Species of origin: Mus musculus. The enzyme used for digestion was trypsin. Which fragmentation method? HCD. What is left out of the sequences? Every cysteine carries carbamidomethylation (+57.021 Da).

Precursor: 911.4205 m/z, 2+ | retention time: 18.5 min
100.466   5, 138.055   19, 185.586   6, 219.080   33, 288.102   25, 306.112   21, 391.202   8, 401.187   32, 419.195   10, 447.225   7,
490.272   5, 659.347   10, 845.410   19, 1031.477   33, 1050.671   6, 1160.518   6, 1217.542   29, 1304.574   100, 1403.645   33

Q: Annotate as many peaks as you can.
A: 659.35 y5, 845.41 y7 +GE, 1031.48 y9 +GE, 1160.52 y10 +E, 1217.54 y11 +G, 1304.57 y12 +S, 1403.65 y13 +V, 219.08 b2 +AM[Oxidation], 306.11 b3 +S, 419.20 b4 +L, 288.10 b3-H2O, 401.19 b4-H2O, 391.20 a4, 447.23 int(M[Oxidation]SLV)

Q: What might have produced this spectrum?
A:
- AM[Oxidation]SLVSGEGEGEQNEIR	very strong

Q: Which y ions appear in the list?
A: y5, y7, y9, y10, y11, y12 and y13.

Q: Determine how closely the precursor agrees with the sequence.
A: With a calculated m/z of 911.4178, the error comes to +3.0 ppm.